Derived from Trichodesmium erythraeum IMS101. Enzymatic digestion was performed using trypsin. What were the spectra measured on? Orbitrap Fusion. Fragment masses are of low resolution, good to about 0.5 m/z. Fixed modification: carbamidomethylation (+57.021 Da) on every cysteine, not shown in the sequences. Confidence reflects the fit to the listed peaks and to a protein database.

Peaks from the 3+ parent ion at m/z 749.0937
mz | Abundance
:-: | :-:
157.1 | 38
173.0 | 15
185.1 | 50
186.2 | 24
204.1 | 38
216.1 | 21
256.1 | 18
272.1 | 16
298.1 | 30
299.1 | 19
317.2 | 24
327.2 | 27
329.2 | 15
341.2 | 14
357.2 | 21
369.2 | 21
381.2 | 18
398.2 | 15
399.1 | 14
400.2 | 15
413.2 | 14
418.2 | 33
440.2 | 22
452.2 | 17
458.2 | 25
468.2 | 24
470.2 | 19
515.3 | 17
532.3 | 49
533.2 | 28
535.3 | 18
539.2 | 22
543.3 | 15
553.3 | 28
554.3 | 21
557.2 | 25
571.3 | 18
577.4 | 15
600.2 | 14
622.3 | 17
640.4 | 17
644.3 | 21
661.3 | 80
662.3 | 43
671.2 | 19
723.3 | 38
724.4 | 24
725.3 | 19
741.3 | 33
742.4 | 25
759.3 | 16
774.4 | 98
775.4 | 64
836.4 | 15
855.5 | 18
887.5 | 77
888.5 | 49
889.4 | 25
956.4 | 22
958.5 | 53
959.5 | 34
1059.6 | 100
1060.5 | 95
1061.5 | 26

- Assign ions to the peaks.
  204.1 [y2]; 317.2 [y3]; 418.2 [y4]; 532.3 [y5]; 661.3 [y6]; 774.4 [y7]; 887.5 [y8]; 958.5 [y9]; 1059.6 [y10]; 185.1 [b2]; 298.1 [b3]; 369.2 [b4]; 470.2 [b5]; 759.3 [b8]; 400.2 [y4-H2O]; 515.3 [y5-NH3]; 553.3 [b6-H2O]; 640.4 [b7-H2O]; 535.3 [b11-H2O(2+)]; 157.1 [a2]; 341.2 [a4]; 543.3 [a6]; 644.3 [b13(2+) or y6-NH3]; 662.3 [y6 M+1]; 775.4 [y7 M+1]; 959.5 [y9 M+1]

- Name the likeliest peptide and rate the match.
  #1 LAIATTSTITNVTALLENTLGK [99%]